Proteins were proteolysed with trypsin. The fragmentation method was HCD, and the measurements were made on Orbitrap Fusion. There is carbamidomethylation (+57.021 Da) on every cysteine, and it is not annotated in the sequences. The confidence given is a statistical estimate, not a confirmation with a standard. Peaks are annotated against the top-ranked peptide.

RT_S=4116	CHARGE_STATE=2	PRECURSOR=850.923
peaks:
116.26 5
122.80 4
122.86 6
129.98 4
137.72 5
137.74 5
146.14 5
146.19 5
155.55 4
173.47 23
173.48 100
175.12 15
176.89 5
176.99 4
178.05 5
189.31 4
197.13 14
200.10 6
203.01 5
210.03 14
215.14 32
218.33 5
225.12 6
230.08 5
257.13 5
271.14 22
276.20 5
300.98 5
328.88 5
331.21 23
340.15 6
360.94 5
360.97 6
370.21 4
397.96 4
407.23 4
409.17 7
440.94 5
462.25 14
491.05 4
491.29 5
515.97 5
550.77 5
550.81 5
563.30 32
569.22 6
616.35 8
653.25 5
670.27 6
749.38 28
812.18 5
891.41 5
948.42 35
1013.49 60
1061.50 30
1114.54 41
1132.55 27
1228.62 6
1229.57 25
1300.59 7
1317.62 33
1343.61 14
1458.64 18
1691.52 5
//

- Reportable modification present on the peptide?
  No, none.

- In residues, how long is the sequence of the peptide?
  Number of residues: 18.

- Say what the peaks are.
  175.12 is y1 | 616.35 is y6 | 891.41 is y8 | 948.42 is y9 | 1061.50 is y10 | 1132.55 is y11 | 1317.62 is y13 | 200.10 is b3 | 271.14 is b4 | 1114.54 is y11-H2O | 1300.59 is y13-NH3 | 257.13 is internal GQA | 370.21 is internal ALGQ

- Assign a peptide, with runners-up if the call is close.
  GAAALGQALGCDGLEAAR
Estimated probability: 99%
Another precursor seems to contribute: ELDNDTYTWTMGVR [z=2] - 331.21 is y3 | 462.25 is y4 | 563.30 is y5 | 749.38 is y6 | 1013.49 is y8 | 1229.57 is y10 | 1343.61 is y11 | 1458.64 is y12